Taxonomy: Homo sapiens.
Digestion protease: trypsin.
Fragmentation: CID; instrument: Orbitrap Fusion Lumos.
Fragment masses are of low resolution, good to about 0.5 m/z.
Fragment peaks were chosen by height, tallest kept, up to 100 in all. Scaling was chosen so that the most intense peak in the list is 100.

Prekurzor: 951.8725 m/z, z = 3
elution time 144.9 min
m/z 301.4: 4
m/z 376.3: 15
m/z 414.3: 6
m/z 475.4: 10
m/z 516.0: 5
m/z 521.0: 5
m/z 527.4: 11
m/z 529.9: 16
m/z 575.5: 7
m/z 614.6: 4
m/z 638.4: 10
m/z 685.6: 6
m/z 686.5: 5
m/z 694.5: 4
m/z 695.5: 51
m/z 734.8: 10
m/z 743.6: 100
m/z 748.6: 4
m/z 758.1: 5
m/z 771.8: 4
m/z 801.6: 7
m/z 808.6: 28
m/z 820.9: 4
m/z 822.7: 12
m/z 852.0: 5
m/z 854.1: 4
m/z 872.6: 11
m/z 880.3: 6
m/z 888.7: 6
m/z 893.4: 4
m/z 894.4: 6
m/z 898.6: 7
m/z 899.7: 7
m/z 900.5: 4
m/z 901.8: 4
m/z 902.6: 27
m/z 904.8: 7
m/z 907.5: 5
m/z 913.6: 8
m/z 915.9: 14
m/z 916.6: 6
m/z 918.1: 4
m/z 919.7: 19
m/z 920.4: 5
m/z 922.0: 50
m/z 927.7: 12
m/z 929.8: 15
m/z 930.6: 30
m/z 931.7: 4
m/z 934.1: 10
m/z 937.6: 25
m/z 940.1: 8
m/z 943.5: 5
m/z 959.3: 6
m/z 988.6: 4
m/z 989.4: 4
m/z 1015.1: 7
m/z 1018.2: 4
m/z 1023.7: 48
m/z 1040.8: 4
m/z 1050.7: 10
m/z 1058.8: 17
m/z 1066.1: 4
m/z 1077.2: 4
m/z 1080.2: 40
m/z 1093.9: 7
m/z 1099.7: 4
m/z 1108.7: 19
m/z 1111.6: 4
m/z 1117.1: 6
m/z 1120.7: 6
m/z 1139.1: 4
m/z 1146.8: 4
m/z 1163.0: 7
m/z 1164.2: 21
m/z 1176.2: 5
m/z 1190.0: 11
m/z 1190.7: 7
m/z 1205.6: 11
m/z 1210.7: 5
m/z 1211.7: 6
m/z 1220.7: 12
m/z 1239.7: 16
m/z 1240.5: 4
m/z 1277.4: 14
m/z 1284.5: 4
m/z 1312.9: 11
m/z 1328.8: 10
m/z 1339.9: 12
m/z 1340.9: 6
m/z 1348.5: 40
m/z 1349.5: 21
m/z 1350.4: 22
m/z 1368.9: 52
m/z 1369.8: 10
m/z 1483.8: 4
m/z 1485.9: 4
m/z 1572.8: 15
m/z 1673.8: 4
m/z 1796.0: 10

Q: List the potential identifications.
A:
1. [TMT6plex]-ALLSSK[TMT6plex]PTNDGTC[Carbamidomethyl]IEIGYVK[TMT6plex], 99%

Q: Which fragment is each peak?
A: b10^2+ 743.6 | y10 1368.9 | y4 695.5 | b15^2+ 1023.7 | b16^2+ 1080.2 | y5 808.6 | b13^2+ 902.6 | y6 937.6 | y17^2+ 1164.2 | y6-H2O 919.7 | b17^2+ 1108.7 | b6 1058.8 | b19^2+ 1239.7 | b6^2+ 529.9 | y1 376.3 | y19^2+ 1277.4 | y18^2+ 1220.7 | b12^2+ 822.7 | b18^2+ 1190.0 | b3 527.4 | y7 1050.7 | y3 638.4 | y14 1796.0 | y10 isotope 1369.8 | b10-H2O^2+ 734.8 | y2 475.4 | y14^2+ 898.6 | b2 414.3 | b14^2+ 959.3 | y16^2+ 1120.7 | y8 1210.7 | b1 301.4 | b4 614.6 | b6-H2O 1040.8 | y15^2+ 1077.2 | y11 1483.8 | b17-H2O^2+ 1099.7 | b10 1485.9

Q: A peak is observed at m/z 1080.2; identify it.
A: Identity of m/z 1080.2: b16^2+ - the first 16 residues (ALLSSKPTNDGTCIEI), charge 2+.

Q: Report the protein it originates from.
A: Ankyrin repeat- and BTB/POZ domain-containing protein 3 (ABTB3, A6QL63), residues 950 to 969.

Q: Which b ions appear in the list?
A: b1, b2, b3, b4, b6, b10, b12, b13, b14, b15, b16, b17, b18 and b19.

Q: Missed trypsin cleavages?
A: Zero.